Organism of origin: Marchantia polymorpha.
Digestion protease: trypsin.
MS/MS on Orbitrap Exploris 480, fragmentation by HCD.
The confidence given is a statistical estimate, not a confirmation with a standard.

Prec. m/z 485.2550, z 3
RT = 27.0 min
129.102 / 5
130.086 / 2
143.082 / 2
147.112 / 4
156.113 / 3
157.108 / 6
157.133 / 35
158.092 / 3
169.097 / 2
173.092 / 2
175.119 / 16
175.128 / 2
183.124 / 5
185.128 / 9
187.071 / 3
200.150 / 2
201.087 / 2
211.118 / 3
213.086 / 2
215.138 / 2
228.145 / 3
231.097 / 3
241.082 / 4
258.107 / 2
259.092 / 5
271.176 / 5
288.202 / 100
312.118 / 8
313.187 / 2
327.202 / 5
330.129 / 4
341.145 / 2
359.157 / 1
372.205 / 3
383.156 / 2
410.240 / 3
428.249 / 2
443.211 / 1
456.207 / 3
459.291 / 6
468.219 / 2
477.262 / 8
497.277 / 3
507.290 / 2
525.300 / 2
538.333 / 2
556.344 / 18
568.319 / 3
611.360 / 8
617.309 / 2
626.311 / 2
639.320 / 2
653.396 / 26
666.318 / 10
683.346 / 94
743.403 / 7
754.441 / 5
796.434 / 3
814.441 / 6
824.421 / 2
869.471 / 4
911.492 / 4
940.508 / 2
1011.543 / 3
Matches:
- ALEEAADTPPPSKK | 99%
PTMs: none | Calculated monoisotopic mass: 1452.7460 Da | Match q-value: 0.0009 | Measured neutral mass: 1452.743 Da
Fragment assignments:
mz,ion
683.346,y13-17^2+
157.133,a2
653.396,y6
556.344,y5
185.128,b2
312.118,internal EEA-18
459.291,y4
327.202,y6^2+
754.441,y7
259.092,internal EE
129.102,y1-18
869.471,y8
330.129,internal EEA
147.112,y1
241.082,internal EE-18
231.097,internal EE-28
1011.543,y10
187.071,internal AD
410.240,internal PPSK
130.086,y1-17
940.508,y9
258.107,internal AAD
313.187,internal PSK
143.082,internal AA
507.290,internal PPPSK
201.087,internal EA
626.311,y12-18^2+
538.333,y5-18
173.092,internal EA-28
443.211,b4
359.157,internal AADT
Apparently also in the isolation window: RAPTAADLR, charge 2, m/z 485.77; its peaks: y1 175.119, b2 228.145, y2 288.202, b6 568.319, y7 743.403, b8 796.434, y8 814.441